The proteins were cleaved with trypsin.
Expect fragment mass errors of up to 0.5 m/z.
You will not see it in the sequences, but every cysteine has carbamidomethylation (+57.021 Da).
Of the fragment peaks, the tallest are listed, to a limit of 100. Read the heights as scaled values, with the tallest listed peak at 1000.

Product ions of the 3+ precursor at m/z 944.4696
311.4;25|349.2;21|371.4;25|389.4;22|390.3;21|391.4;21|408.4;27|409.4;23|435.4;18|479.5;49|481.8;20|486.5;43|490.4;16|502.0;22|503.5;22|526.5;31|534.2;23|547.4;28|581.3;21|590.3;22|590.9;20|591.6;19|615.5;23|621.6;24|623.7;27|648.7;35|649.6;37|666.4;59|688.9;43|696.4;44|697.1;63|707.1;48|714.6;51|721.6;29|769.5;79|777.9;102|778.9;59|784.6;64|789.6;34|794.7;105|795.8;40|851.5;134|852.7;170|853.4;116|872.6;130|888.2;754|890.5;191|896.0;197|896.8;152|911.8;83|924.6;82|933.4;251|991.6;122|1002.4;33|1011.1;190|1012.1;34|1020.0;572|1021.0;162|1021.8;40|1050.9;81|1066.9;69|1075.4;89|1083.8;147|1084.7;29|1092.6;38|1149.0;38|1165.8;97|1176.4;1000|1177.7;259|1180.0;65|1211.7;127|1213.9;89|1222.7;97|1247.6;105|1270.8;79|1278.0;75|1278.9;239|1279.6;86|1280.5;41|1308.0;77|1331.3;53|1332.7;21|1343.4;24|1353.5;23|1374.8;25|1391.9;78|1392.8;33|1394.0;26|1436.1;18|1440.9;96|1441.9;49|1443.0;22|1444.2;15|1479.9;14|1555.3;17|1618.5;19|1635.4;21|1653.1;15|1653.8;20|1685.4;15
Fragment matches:
714.6,y6
851.5,y7 +H
1066.9,y9 +SK
1180.0,y10 +L
1391.9,y12 +PD
777.9,y13^2+ +Y
1020.0,y17^2+
1083.8,y18^2+ +K
1278.9,y21^2+ +LNY
389.4,b3 +FKL
503.5,b4 +N
666.4,b5 +Y
794.7,b6 +K
1149.0,b9 +PQE
1440.9,b11 +EY
1653.1,b13 +PD
1308.0,b21^2+
371.4,b3-H2O
649.6,b5-NH3
1050.9,b17-H2O^2+
795.8,b6 iso1
1392.8,y12 iso1
1441.9,b11 iso1
Leading candidate: FKLNYKPQEEYPDLSKHNNHMAK, probability 99%
Chemical formula: C127H191N35O37S; Error: +0.3 ppm; Matched intensity: 26%; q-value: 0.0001; Stretches of unproven order: F1-K2, P7-E9, P12-D13, S15-K16, N18-M21, A22-K23